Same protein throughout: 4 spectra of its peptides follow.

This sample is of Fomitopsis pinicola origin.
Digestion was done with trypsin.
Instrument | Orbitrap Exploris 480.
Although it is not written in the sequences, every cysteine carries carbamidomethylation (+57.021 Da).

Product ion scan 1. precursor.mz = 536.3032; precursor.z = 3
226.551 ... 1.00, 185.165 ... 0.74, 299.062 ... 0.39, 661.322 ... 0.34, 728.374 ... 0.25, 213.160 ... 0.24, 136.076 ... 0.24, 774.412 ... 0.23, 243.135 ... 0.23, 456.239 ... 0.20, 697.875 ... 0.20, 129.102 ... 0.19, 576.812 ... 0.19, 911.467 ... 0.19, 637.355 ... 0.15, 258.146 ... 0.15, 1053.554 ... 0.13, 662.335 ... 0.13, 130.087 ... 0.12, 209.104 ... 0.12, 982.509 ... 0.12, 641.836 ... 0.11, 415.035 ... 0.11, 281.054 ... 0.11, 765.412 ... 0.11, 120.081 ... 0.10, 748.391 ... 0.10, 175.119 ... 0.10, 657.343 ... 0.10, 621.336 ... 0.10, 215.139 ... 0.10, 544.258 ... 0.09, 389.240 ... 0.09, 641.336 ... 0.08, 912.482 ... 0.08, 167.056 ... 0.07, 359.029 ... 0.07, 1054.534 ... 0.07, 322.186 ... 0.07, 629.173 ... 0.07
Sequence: LVLEVAAHLGENSVR
Posterior probability: 99%
Fragment matches: 185.17 a2, 661.32 y6, 213.16 b2, 774.41 y7, 456.24 y8^2+, 697.88 y13^2+, 576.81 y11^2+, 911.47 y8, 1053.55 y10, 982.51 y9, 641.84 y12^2+ isotope, 175.12 y1, 641.34 y12^2+, 322.19 AHL internal
Likely co-fragmented peptide: YTAHALALQTFIEK, charge 3, m/z 535.96; its peaks: 389.24 y3, 637.36 y5, 728.37 b7, 765.41 y6

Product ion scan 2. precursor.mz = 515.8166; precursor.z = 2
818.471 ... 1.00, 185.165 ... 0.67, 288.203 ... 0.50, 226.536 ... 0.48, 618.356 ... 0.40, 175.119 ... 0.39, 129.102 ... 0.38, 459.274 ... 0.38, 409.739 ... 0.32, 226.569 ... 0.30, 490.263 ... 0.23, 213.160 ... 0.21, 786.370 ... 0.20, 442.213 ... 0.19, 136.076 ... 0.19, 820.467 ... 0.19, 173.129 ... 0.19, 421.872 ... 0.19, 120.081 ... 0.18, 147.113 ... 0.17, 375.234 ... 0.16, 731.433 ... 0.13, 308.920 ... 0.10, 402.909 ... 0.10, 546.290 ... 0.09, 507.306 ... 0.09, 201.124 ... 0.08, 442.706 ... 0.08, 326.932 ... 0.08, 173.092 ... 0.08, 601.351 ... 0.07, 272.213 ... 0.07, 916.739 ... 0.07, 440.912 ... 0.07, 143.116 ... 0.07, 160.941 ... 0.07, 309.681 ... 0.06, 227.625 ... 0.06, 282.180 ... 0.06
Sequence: LVSLKDTVR
Posterior probability: 99%
Fragment matches: 818.47 y7, 185.17 a2, 618.36 y5, 175.12 y1, 459.27 y8^2+, 409.74 y7^2+, 490.26 y4, 213.16 b2, 173.13 SL-28 internal, 375.23 y3, 731.43 y6, 507.31 precursor-17^2+, 201.12 SL internal, 309.68 y5^2+, 282.18 b3-18

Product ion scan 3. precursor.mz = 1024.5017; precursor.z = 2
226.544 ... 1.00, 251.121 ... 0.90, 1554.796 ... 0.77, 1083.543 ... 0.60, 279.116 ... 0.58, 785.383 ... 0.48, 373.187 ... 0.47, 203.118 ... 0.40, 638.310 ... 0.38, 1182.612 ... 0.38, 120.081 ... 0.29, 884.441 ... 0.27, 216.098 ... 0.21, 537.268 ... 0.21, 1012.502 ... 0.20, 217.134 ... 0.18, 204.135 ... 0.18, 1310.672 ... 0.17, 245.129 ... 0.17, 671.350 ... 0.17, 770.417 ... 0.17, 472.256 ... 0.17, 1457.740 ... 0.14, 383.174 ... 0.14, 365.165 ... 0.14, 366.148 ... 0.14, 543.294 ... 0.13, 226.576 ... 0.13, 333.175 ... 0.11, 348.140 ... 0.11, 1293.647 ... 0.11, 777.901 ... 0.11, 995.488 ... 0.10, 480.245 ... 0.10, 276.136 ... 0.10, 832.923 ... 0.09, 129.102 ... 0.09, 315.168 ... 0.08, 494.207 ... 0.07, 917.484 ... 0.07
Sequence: FMSQPFQVAQVFTGFEGK
Posterior probability: 99%
Fragment matches: 251.12 a2, 1554.80 y14, 1083.54 y10, 279.12 b2, 785.38 y7, 373.19 QPF internal, 638.31 y6, 1182.61 y11, 120.08 imm(F), 884.44 y8, 216.10 SQ internal, 537.27 y5, 1012.50 y9, 217.13 PF-28 internal, 204.14 y2, 1310.67 y12, 245.13 PF internal, 671.35 PFQVAQ internal, 472.26 PFQV internal, 1457.74 y13, 366.15 b3, 543.29 PFQVA internal, 333.18 y3, 348.14 b3-18, 1293.65 y12-17, 777.90 y14^2+, 995.49 y9-17, 480.25 y4, 276.14 FQ internal, 832.92 y15-18^2+, 129.10 y1-18, 315.17 y3-18, 494.21 b4

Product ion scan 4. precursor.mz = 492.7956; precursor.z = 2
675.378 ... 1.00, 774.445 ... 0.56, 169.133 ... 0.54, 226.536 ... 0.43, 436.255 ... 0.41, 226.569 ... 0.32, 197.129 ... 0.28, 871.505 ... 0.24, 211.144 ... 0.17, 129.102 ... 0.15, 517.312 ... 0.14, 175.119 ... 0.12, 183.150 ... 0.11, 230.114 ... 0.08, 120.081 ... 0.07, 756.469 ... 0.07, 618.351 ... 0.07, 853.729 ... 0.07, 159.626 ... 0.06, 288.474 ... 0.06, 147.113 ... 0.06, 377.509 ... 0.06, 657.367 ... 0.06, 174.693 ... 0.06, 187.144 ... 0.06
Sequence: IPVGTATLGR
Posterior probability: 99%
Fragment matches: 675.38 y7, 774.45 y8, 169.13 PV-28 internal, 436.26 y9^2+, 197.13 PV internal, 871.51 y9, 211.14 b2, 517.31 y5, 175.12 y1, 183.15 a2, 230.11 GTA internal, 618.35 y6, 657.37 y7-18

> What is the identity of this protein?
ATP synthase subunit beta (FOMPIDRAFT_159522, S8FSB8, Fomitopsis schrenkii).

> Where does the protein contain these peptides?
LVLEVAAHLGENSVR (106-120), IPVGTATLGR (145-154), FMSQPFQVAQVFTGFEGK (473-490), LVSLKDTVR (491-499).

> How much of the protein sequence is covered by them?
They account for 52 of the protein's 540 residues (10%).